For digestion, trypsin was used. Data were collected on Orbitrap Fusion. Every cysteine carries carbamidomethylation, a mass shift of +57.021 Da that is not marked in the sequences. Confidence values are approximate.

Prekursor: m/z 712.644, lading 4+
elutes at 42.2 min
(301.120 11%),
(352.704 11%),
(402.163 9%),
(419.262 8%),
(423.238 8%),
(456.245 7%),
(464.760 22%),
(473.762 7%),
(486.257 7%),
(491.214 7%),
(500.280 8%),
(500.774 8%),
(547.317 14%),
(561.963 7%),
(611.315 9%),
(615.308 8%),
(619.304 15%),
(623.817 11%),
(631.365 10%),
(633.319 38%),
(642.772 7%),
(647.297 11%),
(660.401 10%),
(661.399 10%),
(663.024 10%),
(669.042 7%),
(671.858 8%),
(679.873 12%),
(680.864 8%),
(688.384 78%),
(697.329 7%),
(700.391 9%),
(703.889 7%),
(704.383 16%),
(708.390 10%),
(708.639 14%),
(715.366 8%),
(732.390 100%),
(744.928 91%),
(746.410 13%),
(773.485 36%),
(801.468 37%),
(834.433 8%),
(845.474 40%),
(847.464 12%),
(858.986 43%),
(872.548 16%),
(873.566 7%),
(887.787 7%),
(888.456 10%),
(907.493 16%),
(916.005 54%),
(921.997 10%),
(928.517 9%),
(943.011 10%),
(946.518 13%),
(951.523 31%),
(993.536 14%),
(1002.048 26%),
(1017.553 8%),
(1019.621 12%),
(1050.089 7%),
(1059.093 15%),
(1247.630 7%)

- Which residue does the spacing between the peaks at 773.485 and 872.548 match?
  Measured gap 99.063 versus residue mass 99.068: a match to valine (V).

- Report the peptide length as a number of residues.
  Number of residues: 25.

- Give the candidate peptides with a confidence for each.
  1. IKEDFVLTANDLINNQFVLLQSGKK: confident

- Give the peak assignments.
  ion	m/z
b6	732.390
y13++	744.928
y12++	688.384
y16++	916.005
y15++	858.986
b7	845.474
b5	633.319
y14++	801.468
y7	773.485
y17++	951.523
y18++	1002.048
b8-H2O++	464.760
y16-NH3++	907.493
y8	872.548
y18-NH3++	993.536
y5	547.317
precursor-NH3++++ isotope	708.639
b8	946.518
y9	1019.621
y12-NH3++	679.873
b11++	623.817
y11++	631.365
y17-NH3++	943.011
y6	660.401
precursor-NH3++++	708.390
int(TAND)	402.163
b8-H2O	928.517
y4	419.262
b9-H2O++	500.280
b9	1017.553
b9-NH3++	500.774
b6-NH3	715.366
b7++	423.238
b5-H2O	615.308
y19-NH3++	1050.089
b8++	473.762
b4	486.257
int(NDLI)	456.245
int(EDFV)	491.214

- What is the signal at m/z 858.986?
  Peak m/z 858.986 -> y15++: the last 15 residues (DLINNQFVLLQSGKK), charge 2+.

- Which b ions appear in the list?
  b4, b5, b6, b7, b8, b9 and b11.

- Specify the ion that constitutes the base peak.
  m/z: 732.390 | Ion: b6 | Description: the first 6 residues (IKEDFV), charge 1+

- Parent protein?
  Tyrosine--tRNA ligase (tyrS, A0ABY0M2Z2, Flavobacterium anhuiense), residues 399 to 423.